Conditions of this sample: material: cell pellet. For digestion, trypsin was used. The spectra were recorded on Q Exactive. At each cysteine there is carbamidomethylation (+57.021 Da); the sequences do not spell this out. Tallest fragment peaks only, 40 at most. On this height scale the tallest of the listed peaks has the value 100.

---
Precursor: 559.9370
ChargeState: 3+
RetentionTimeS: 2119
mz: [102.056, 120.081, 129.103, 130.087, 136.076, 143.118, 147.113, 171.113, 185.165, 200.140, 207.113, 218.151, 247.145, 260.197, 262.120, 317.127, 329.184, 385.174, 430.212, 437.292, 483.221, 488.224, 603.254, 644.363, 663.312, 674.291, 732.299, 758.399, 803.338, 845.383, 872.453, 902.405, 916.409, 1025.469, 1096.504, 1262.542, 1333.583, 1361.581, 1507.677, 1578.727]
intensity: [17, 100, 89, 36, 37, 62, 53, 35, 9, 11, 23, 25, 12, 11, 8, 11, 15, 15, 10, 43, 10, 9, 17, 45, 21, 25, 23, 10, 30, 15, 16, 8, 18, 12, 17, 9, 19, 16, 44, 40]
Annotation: 147.113 -> y1 +K, 218.151 -> y2 +A, 663.312 -> y5 +YH[Oxidation]E, 1507.677 -> y12, 1578.727 -> y13 +A, 171.113 -> b2 +VA, 902.405 -> b8, 129.103 -> y1-H2O, 130.087 -> y1-NH3, 200.140 -> y2-H2O, 329.184 -> y3-H2O, 483.221 -> y4-NH3, 143.118 -> a2, 430.212 -> internal-LYH[Oxidation], 102.056 -> immonium E, 136.076 -> immonium Y
Assignment: VAAMREDELYH[Oxidation]EAK (prob. 0.40)
Observed mass: 1676.789 Da